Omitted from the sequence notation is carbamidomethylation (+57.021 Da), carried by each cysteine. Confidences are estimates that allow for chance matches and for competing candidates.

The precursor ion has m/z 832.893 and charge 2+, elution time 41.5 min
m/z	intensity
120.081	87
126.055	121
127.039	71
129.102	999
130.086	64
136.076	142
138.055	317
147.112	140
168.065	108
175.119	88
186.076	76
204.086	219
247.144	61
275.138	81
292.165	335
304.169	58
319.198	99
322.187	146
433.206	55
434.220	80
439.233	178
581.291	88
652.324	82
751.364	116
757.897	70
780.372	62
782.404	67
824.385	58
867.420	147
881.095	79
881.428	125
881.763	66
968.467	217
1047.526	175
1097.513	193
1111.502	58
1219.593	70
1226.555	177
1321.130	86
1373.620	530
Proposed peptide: YKFEETSQAFDTAK
Estimated probability: 0.99
PTMs: none | Matched intensity: 64% | Cleavages seen: 11 of 13 | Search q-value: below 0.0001 | Neutral mass: 1663.771 Da | Residues whose order the peaks leave open: S7-Q8, T12-A13
Marked peaks:
| m/z | ion |
|---|---|
| 120.08 | imm F |
| 129.10 | y1-H2O |
| 130.09 | y1-NH3 |
| 136.08 | imm Y |
| 147.11 | y1 |
| 275.14 | b2-NH3 |
| 292.17 | b2 |
| 319.20 | y3 |
| 434.22 | y4 |
| 439.23 | b3 |
| 581.29 | y5 |
| 652.32 | y6 |
| 751.36 | y13²⁺ |
| 824.39 | precursor-NH3²⁺ |
| 867.42 | y8 |
| 968.47 | y9 |
| 1097.51 | y10 |
| 1226.56 | y11 |
| 1373.62 | y12 |

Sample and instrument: In terms of species, the sample is from Nasonia vitripennis. Enzyme used for proteolysis: trypsin. The data come from Q Exactive HF.